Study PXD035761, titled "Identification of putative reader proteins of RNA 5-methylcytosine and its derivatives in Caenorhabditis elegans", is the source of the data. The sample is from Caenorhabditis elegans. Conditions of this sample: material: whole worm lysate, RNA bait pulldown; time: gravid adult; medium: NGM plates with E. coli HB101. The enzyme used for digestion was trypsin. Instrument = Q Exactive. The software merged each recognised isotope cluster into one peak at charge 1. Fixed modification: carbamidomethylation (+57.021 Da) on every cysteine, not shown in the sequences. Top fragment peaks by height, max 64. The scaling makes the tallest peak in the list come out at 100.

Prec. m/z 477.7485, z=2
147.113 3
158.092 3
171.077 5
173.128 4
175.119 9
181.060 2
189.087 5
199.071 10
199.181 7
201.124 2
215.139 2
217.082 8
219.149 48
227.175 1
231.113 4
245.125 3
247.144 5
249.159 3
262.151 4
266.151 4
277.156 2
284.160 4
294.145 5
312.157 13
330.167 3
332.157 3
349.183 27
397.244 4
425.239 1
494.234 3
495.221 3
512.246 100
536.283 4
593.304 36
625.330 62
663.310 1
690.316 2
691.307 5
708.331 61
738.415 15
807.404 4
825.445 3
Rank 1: ESIIYSSR
Probability correct: 99%
Modified residues: none; Elemental formula: C41H67N11O15; Share of listed intensity explained: 60%; Cleavages seen: 7 of 7; Measured neutral mass: 953.482 Da; Order taken from the database: none
Assignments: 175.119: y1; 262.151: y2; 349.183: y3; 512.246: y4; 625.330: y5; 738.415: y6; 825.445: y7; 217.082: b2; 330.167: b3; 158.092: y1-NH3; 245.125: y2-NH3; 332.157: y3-NH3; 494.234: y4-H2O; 495.221: y4-NH3; 199.071: b2-H2O; 312.157: b3-H2O; 425.239: b4-H2O; 189.087: a2; 173.128: internal SI-CO; 199.181: internal II-CO; 201.124: internal SI; 227.175: internal II; 249.159: internal IY-CO; 277.156: internal IY